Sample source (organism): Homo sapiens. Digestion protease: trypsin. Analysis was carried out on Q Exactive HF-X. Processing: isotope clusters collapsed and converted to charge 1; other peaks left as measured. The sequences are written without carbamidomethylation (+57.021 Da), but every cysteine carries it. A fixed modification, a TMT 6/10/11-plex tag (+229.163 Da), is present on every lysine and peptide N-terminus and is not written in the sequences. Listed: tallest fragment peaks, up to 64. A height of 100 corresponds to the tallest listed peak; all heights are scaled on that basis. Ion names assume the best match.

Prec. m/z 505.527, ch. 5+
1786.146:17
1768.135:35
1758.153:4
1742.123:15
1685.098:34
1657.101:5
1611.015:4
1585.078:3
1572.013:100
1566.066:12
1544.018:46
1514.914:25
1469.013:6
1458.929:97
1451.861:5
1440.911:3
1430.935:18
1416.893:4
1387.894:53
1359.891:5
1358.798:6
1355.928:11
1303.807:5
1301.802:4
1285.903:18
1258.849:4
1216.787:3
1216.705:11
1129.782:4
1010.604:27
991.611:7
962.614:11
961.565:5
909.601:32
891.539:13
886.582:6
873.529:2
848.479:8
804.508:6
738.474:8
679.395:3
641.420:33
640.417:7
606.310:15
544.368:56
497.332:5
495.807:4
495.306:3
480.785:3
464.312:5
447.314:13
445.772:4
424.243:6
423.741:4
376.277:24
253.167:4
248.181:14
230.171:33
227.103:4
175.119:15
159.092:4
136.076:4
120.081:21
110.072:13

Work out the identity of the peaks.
[(376.277, "y1"), (447.314, "y2"), (544.368, "y3"), (641.420, "y4"), (738.474, "y5"), (1258.849, "b6"), (1387.894, "b7"), (1458.929, "b8"), (1572.013, "b9"), (1685.098, "b10"), (1786.146, "b11"), (1440.911, "b8-H2O"), (1768.135, "b11-H2O"), (1359.891, "a7"), (1430.935, "a8"), (1544.018, "a9"), (1657.101, "a10"), (1758.153, "a11"), (230.171, "whole tag")]

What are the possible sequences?
1. GSKGKLEAIITPPPAK 99%

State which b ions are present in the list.
b6, b7, b8, b9, b10 and b11.

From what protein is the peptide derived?
Core histone macro-H2A.1 (MACROH2A1, O75367), residues 119 to 134.